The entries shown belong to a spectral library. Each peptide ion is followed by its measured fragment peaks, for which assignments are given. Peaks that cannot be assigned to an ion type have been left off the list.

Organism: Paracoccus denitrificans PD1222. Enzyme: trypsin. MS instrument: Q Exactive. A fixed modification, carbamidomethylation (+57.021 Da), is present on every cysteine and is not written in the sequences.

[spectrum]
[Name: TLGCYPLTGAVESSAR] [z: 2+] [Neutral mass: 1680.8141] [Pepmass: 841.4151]
#m/z | I(rel) | Ion
133.044 | 4.4 | imm C(cam)
136.076 | 6.4 | imm Y
175.119 | 1.5 | y1
183.150 | 4.1 | internal PL-CO
187.144 | 22.8 | a2
190.065 | 3.1 | internal GC-CO
211.144 | 2.9 | internal PL
215.139 | 14.3 | b2
218.060 | 11.4 | internal GC
254.151 | 2.4 | b3-H2O
272.161 | 5.4 | b3
312.193 | 2.3 | internal PLT
331.145 | 2.5 | internal LGC
381.122 | 2.4 | internal GCY
404.197 | 5.4 | a4
414.179 | 1.2 | b4-H2O
420.220 | 5.4 | y4
432.192 | 7.9 | b4
535.287 | 3.4 | y11-H2O²⁺
544.291 | 7.3 | y11²⁺
567.258 | 5.0 | a5
577.242 | 5.3 | b5-H2O
595.257 | 3.0 | b5
625.825 | 3.6 | y12²⁺
648.338 | 4.2 | y6
692.308 | 1.1 | b6
719.370 | 3.4 | y7
776.388 | 17.8 | y8
877.437 | 16.0 | y9
990.519 | 6.1 | y10
1069.572 | 2.2 | y11-H2O
1087.575 | 100.0 | y11
1250.639 | 19.6 | y12
1410.674 | 2.2 | y13
1467.691 | 10.8 | y14
Match confidence: 99%

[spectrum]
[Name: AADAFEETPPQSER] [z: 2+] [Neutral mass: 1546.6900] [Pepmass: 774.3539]
#m/z | I(rel) | Ion
120.081 | 15.0 | imm F
143.082 | 8.3 | b2
175.118 | 7.2 | y1
219.112 | 10.0 | internal AF
258.108 | 55.0 | b3
329.144 | 31.8 | b4
696.329 | 8.2 | y6-NH3
713.359 | 100.0 | y6
814.406 | 33.3 | y7
943.447 | 47.8 | y8
1072.492 | 39.8 | y9
Match confidence: 99%

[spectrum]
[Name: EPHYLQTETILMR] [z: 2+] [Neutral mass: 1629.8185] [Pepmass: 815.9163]
#m/z | I(rel) | Ion
136.076 | 5.0 | imm Y
158.092 | 1.6 | y1-NH3
175.119 | 24.0 | y1
199.108 | 7.4 | a2
207.124 | 3.3 | internal PH-CO
209.092 | 5.0 | b2-H2O
235.119 | 20.7 | internal PH
273.135 | 38.3 | internal HY-CO
289.133 | 3.2 | y2-NH3
301.130 | 52.4 | internal HY
306.161 | 8.1 | y2
346.151 | 50.4 | b3-H2O
364.162 | 26.6 | b3
398.182 | 4.7 | internal PHY
402.217 | 1.8 | y3-NH3
414.213 | 8.4 | internal HYL
419.245 | 10.6 | y3
499.231 | 4.9 | a4
509.215 | 39.5 | b4-H2O
527.227 | 8.0 | b4
532.330 | 3.9 | y4
542.274 | 5.3 | internal HYLQ
622.299 | 16.6 | b5-H2O
633.376 | 14.4 | y5
639.326 | 3.1 | internal PHYLQ
640.313 | 4.7 | b5
693.864 | 5.8 | y11-H2O²⁺
694.359 | 6.0 | y11-NH3²⁺
702.870 | 72.3 | y11²⁺
750.359 | 8.3 | b6-H2O
751.397 | 15.0 | y12²⁺
762.416 | 9.3 | y6
806.912 | 47.6 | prec-H2O²⁺
851.410 | 1.7 | b7-H2O
863.466 | 37.6 | y7
973.514 | 7.9 | y8-H2O
991.525 | 57.3 | y8
1086.609 | 3.4 | y9-H2O
1104.610 | 100.0 | y9
1250.652 | 1.8 | y10-NH3
1267.673 | 66.8 | y10
1404.735 | 13.7 | y11
Match confidence: 99%

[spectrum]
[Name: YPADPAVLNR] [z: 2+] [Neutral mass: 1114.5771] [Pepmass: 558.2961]
#m/z | I(rel) | Ion
86.097 | 17.1 | imm L/I
136.076 | 43.0 | imm Y
141.102 | 18.1 | internal PA-CO
158.092 | 1.1 | y1-NH3
169.097 | 20.4 | internal PA
175.119 | 10.3 | y1
228.134 | 2.0 | internal LN
233.129 | 21.9 | a2
261.124 | 19.6 | b2
268.166 | 3.1 | internal PAV
272.135 | 1.2 | y2-NH3
284.124 | 44.7 | internal PAD
289.161 | 2.1 | y2
332.161 | 5.5 | b3
335.206 | 10.1 | y6²⁺
392.719 | 2.4 | y7²⁺
402.248 | 6.4 | y3
447.188 | 14.1 | b4
452.215 | 1.1 | internal PADPA
476.765 | 28.0 | y9²⁺
501.315 | 4.9 | y4
572.354 | 4.7 | y5
652.375 | 3.8 | y6-NH3
669.405 | 100.0 | y6
784.431 | 20.6 | y7
855.469 | 25.9 | y8
952.523 | 6.5 | y9
Match confidence: 99%

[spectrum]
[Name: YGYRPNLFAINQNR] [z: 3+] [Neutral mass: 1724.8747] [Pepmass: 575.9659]
#m/z | I(rel) | Ion
120.081 | 100.0 | imm F
136.076 | 71.7 | imm Y
157.134 | 9.6 | internal AI-CO
175.119 | 27.7 | y1
185.129 | 5.3 | internal AI
191.118 | 6.3 | internal FA-CO
193.098 | 5.4 | a2
200.139 | 27.1 | internal NL-CO
212.103 | 6.4 | internal PN
219.113 | 6.2 | internal FA
228.135 | 23.0 | internal NL
243.109 | 7.0 | internal NQ
289.161 | 6.4 | y2
356.194 | 8.8 | internal INQ
417.222 | 14.1 | y3
432.722 | 9.3 | b7²⁺
514.237 | 10.1 | y4-NH3
531.264 | 58.8 | y4
540.255 | 7.8 | b4
627.322 | 6.3 | y5-NH3
644.348 | 48.3 | y5
698.357 | 5.3 | y6-NH3
715.385 | 65.7 | y6
751.353 | 30.8 | b6
781.912 | 16.5 | y13²⁺
836.443 | 20.0 | a7
862.452 | 19.1 | y7
864.438 | 39.0 | b7
983.516 | 6.6 | a8
1011.513 | 8.4 | b8
1054.540 | 8.9 | a9
1082.539 | 16.7 | b9
Match confidence: 99%